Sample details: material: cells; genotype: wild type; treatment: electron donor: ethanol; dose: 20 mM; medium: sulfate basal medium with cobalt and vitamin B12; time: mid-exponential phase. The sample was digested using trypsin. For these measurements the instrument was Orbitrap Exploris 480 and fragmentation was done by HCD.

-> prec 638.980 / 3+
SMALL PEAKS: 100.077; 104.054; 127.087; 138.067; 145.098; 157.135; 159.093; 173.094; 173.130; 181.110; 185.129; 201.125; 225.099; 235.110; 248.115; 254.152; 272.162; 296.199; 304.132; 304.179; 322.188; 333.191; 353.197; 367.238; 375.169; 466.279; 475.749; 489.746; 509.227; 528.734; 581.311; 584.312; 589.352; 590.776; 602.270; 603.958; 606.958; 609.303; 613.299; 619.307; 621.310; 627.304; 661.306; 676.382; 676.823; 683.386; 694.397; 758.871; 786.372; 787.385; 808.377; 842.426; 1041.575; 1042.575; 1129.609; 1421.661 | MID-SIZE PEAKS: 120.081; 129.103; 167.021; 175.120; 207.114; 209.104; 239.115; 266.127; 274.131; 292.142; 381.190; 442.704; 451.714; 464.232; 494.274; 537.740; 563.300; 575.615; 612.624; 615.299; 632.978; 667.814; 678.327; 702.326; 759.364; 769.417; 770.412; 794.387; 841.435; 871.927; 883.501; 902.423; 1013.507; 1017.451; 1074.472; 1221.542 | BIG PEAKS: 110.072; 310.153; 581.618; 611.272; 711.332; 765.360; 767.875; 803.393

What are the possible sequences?
ATHALSIFGDHSDVMSAR [99%]

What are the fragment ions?
104.054 M immonium, 110.072 H immonium, 120.081 F immonium, 145.098 a2, 157.135 internal-AL-CO, 173.094 b2, 173.130 internal-LS-CO, 175.120 y1, 181.110 internal-HA-CO, 185.129 internal-AL, 201.125 internal-LS, 209.104 internal-HA, 225.099 internal-HS, 239.115 internal-TH, 254.152 internal-ALS-H2O, 272.162 internal-ALS, 292.142 b3-H2O, 310.153 b3, 322.188 internal-HAL, 333.191 y3, 353.197 a4, 381.190 b4, 442.704 y8-H2O^2+, 451.714 y8^2+, 464.232 y4, 466.279 a5, 494.274 b5, 509.227 y9^2+, 528.734 y10-H2O^2+, 537.740 y10^2+, 563.300 y5, 581.311 b6, 581.618 y16^3+, 602.270 y11-H2O^2+, 611.272 y11^2+, 615.299 y17^3+, 619.307 b12^2+, 632.978 parent-H2O^3+, 661.306 y6-NH3, 667.814 y12^2+, 676.382 b7-H2O, 676.823 b13^2+, 678.327 y6, 694.397 b7, 702.326 y13-H2O^2+, 711.332 y13^2+, 758.871 y14-H2O^2+, 759.364 y14-NH3^2+, 765.360 y7, 767.875 y14^2+, 794.387 y15-H2O^2+, 803.393 y15^2+, 871.927 y16^2+, 902.423 y8, 1013.507 b10, 1017.451 y9, 1074.472 y10, 1221.542 y11, 1421.661 y13